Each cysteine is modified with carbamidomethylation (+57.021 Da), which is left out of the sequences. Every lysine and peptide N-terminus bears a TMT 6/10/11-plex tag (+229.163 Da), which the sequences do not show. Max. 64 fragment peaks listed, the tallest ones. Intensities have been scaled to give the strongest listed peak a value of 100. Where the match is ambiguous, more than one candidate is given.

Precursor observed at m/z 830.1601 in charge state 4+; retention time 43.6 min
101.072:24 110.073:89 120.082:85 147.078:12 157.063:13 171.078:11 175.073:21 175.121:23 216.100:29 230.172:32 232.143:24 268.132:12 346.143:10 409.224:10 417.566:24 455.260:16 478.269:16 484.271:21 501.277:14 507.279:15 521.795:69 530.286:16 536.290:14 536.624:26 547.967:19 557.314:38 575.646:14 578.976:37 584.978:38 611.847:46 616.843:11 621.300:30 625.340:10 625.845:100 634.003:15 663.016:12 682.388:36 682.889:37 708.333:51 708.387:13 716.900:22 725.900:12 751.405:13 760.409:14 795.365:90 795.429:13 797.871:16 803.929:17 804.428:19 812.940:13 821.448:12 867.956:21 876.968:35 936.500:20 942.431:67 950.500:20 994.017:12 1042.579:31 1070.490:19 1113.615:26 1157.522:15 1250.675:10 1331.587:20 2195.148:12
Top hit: RLLEGEDAHLSSSQFSSSSQFSSGSQSSR
ID confidence: 0.99
Mods: only the fixed ones
Molecular formula: C134[13C]4H218N41[15N]O53
Mass error: +10.7 ppm
Share of listed intensity explained: 77%
Backbone bonds with an ion: 16 of 28
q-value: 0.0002
Protein match: Keratin, type I cytoskeletal 14 (Krt14, Q61781)
What each peak is: 101.072: Q immonium, 110.073: H immonium, 120.082: F immonium, 147.078: int(SS-CO), 157.063: int(SS-H2O), 175.073: int(SS), 175.121: y1, 216.100: int(SQ), 230.172: cleaved tag, 409.224: int(AHLS), 417.566: b9^3, 455.260: b10^3, 484.271: b11^3, 521.795: b7^2, 557.314: b8^2, 584.978: b14^3, 616.843: b9-H2O^2, 621.300: y6, 625.845: b9^2, 634.003: b15^3, 663.016: b16^3, 682.388: b10^2, 682.889: b10^2 iso1, 708.333: y7, 716.900: b11-H2O^2, 725.900: b11^2, 760.409: b12-H2O^2, 795.365: y8, 803.929: b13-H2O^2, 804.428: b13-NH3^2, 812.940: b13^2, 867.956: b14-H2O^2, 876.968: b14^2, 942.431: y9, 950.500: b15^2, 994.017: b16^2, 1042.579: b7, 1070.490: y10, 1113.615: b8, 1157.522: y11, 1250.675: b9, 1331.587: y13

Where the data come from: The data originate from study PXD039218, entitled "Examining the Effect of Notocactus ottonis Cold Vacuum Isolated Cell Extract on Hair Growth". Experimental condition: organism: Mus musculus; material: skin; treatment: vehicle (propylene glycol, ethanol, water); time: 1 week; fraction: 4. The digesting enzyme was trypsin. Instrument: Q Exactive, HCD.